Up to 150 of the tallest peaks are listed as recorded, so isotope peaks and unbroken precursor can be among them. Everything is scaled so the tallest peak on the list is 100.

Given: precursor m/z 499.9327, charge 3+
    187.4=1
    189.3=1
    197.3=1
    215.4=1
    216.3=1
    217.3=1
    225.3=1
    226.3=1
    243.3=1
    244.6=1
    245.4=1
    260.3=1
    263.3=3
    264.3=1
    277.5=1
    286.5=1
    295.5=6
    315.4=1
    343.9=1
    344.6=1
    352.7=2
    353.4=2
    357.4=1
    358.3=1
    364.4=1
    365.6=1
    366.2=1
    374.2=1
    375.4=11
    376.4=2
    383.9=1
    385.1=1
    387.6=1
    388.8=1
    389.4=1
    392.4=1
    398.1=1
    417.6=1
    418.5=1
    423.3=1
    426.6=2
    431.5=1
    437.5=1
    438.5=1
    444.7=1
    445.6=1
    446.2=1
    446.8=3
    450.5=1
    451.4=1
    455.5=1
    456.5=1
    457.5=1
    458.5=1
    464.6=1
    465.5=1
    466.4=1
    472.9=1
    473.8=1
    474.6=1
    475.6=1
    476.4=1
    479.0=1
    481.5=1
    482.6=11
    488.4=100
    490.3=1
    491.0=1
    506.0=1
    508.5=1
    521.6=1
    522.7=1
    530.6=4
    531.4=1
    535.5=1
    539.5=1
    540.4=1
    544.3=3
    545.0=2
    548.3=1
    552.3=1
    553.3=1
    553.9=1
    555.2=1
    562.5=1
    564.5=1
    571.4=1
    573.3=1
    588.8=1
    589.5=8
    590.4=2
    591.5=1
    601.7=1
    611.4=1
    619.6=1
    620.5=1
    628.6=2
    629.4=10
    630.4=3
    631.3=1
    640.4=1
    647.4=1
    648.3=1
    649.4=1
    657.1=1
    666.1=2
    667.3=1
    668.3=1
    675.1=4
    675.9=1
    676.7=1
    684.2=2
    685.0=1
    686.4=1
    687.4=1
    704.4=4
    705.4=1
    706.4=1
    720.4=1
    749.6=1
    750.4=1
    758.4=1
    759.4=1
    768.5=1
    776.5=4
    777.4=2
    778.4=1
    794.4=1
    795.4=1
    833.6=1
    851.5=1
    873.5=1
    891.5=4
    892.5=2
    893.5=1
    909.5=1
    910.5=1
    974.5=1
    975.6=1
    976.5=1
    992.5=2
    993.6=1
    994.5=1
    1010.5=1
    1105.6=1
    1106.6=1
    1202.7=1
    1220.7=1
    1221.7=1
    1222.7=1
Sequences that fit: {"EIKFEFDTIDKL": 0.99}
Elemental formula: C70H108N14O22
Calculated monoisotopic mass: 1496.7763 Da
Bond coverage: 7 of 11
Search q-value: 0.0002
Protein match: Ribulose bisphosphate carboxylase large chain (rbcL, P00877)
Residues: 464-475
Taxon: Chlamydomonas reinhardtii
Precursor neutral mass: 1496.776 Da
Residues whose order the peaks leave open: E1-I2, K3-E5, D10-K11
What each peak is: y3 +DKL = 375.4, y4 +I = 488.4, y5 +T = 589.5, y5 2+ = 295.5, y6 +D = 704.4, y7 2+ +F = 426.6, y10 2+ +KFE = 628.6, b11 2+ = 684.2, y8-NH3 2+ = 482.6, b5-H2O = 629.4, b6-H2O = 776.5, b7-H2O = 891.5, b11-H2O 2+ = 675.1, y3 iso1 = 376.4, y5 iso1 = 590.4, y6 iso1 = 705.4, b6-H2O iso1 = 777.4

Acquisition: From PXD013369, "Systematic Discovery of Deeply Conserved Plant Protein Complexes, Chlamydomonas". Material from Chlamydomonas reinhardtii was analysed. Sample conditions: run type: fraction series; strain: UTEX 2337 (cell wall-less); material: whole cells; extract: nuclear extract (CelLytic PN kit); method: size exclusion fractionation (BioSep-SEC-s4000), Orbitrap Fusion; fraction: 27. Enzyme used for proteolysis: trypsin. Fragments were measured at unit resolution, so match them within 0.5 m/z.